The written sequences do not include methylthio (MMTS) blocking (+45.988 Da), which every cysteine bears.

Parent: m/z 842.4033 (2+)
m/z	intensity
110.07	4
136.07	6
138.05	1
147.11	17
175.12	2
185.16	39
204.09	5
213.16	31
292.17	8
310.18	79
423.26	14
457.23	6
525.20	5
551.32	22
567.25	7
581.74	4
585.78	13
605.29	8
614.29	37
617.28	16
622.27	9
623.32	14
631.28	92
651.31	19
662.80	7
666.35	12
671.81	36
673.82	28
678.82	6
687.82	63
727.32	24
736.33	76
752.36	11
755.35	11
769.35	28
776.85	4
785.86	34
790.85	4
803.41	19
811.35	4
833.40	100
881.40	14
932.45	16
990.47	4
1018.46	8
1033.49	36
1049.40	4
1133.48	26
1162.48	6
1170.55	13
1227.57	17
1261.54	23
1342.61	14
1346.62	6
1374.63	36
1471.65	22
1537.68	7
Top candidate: LVEDGHTEHDQIYK (prob. 0.99)
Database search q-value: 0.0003; Order not shown by the fragments: none
Annotation:
110.07	4	H immonium
136.07	6	Y immonium
138.05	1	?
147.11	17	y(1)+
175.12	2	?
185.16	39	a(2)+
204.09	5	?
213.16	31	b(2)+
292.17	8	y(2)-H2O+
310.18	79	y(2)+
423.26	14	y(3)+
457.23	6	b(4)+
525.20	5	?
551.32	22	y(4)+
567.25	7	b(10)++
581.74	4	?
585.78	13	y(9)++
605.29	8	y(10)-H2O++
614.29	37	y(10)++
617.28	16	?
622.27	9	b(11)-H2O++
623.32	14	a(6)+
631.28	92	b(11)++
651.31	19	b(6)+
662.80	7	y(11)-H2O++
666.35	12	y(5)+
671.81	36	y(11)++
673.82	28	?
678.82	6	b(12)-H2O++
687.82	63	b(12)++
727.32	24	y(12)-H2O++
736.33	76	y(12)++
752.36	11	b(7)+
755.35	11	?
769.35	28	b(13)++
776.85	4	y(13)-H2O++
785.86	34	y(13)++
790.85	4	?
803.41	19	y(6)+
811.35	4	?
833.40	100	parent-H2O++
881.40	14	b(8)+
932.45	16	y(7)+
990.47	4	a(9)+
1018.46	8	b(9)+
1033.49	36	y(8)+
1049.40	4	?
1133.48	26	b(10)+
1162.48	6	?
1170.55	13	y(9)+
1227.57	17	y(10)+
1261.54	23	b(11)+
1342.61	14	y(11)+
1346.62	6	?
1374.63	36	b(12)+
1471.65	22	y(12)+
1537.68	7	b(13)+

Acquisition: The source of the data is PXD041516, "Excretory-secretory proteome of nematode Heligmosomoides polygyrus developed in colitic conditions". The sample comes from Heligmosomoides polygyrus bakeri. The sample: material: excretory-secretory products; time: L4 stage (6 days post infection). Digest: trypsin. The peptides were measured on LTQ Orbitrap Elite.